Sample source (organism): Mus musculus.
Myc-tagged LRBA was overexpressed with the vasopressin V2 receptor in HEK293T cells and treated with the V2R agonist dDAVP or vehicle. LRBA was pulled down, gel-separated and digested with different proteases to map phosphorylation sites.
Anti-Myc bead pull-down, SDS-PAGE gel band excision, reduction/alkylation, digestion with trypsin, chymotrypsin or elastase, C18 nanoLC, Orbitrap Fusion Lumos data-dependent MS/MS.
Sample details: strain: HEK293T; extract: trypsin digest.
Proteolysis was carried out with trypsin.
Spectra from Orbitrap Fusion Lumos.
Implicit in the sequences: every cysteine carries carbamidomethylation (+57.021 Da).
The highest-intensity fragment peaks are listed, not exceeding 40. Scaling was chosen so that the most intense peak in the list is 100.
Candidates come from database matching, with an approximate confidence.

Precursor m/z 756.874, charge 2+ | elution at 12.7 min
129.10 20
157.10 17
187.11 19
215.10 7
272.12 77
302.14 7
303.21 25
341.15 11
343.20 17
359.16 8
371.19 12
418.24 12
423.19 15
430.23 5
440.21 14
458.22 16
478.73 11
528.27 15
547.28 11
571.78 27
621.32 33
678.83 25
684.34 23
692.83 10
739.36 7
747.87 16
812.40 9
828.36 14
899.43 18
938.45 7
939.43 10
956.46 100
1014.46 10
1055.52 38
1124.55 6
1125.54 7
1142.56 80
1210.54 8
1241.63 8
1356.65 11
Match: GVDVSVGSQHEDRK [99%]
Mods: none | Molecular formula: C61H101N21O24 | Explained intensity: 90% | Cleavages seen: 11 of 13 | From protein: Lipopolysaccharide-responsive and beige-like anchor protein (Lrba, Q9ESE1) | Protein positions: 964-977 | Taxon: Mus musculus
Interpreted peaks:
129.10 20 a2
157.10 17 b2
187.11 19 internal VS
215.10 7 internal VD
272.12 77 b3
302.14 7 internal DVS
303.21 25 y2
341.15 11 unassigned
343.20 17 a4
359.16 8 unassigned
371.19 12 b4
418.24 12 y3
423.19 15 unassigned
430.23 5 a5
440.21 14 b5-H2O
458.22 16 b5
478.73 11 y8++
528.27 15 y9++
547.28 11 y4
571.78 27 y10++
621.32 33 y11++
678.83 25 y12++
684.34 23 y5
692.83 10 unassigned
739.36 7 unassigned
747.87 16 precursor-H2O++
812.40 9 y6
828.36 14 unassigned
899.43 18 y7
938.45 7 y8-H2O
939.43 10 y8-NH3
956.46 100 y8
1014.46 10 unassigned
1055.52 38 y9
1124.55 6 y10-H2O
1125.54 7 y10-NH3
1142.56 80 y10
1210.54 8 b12
1241.63 8 y11
1356.65 11 y12